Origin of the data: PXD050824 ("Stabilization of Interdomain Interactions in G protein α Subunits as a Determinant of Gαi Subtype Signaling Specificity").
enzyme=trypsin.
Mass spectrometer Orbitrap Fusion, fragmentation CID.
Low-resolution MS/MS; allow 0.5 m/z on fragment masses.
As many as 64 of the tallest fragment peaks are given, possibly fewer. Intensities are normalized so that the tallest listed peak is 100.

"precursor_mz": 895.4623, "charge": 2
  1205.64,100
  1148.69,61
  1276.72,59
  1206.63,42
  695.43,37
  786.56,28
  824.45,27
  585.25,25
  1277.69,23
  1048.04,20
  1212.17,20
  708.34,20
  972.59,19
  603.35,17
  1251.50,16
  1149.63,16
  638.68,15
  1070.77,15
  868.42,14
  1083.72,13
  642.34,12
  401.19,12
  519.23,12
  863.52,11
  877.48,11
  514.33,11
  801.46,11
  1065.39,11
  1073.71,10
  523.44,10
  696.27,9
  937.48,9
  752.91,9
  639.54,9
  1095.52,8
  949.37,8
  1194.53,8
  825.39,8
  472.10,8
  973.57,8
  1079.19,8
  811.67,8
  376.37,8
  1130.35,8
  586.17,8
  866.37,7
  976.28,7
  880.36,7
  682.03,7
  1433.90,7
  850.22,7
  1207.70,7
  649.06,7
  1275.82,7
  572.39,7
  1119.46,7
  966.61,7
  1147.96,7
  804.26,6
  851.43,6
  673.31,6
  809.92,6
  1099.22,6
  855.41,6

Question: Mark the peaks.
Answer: 376.37: y1 +K[TMT6plex], 523.44: y2 +F, 695.43: y4 +GD, 824.45: y5 +E, 937.48: y6 +L, 1148.69: y8 +PN, 1205.64: y9 +G, 603.35: y9^2, 1276.72: y10 +A, 752.91: y12^2 +DI, 401.19: b4, 514.33: b5 +I, 585.25: b6 +A, 642.34: b7 +G, 966.61: b10 +PNL, 1095.52: b11 +E, 586.17: b6 isotope, 696.27: y4 isotope, 825.39: y5 isotope, 1149.63: y8 isotope, 1206.63: y9 isotope, 1277.69: y10 isotope

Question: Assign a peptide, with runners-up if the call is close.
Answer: GDLDIAGPNLEGDFK[TMT6plex]
P(correct): 99%

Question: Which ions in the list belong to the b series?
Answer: b4, b5, b6, b7, b10 and b11.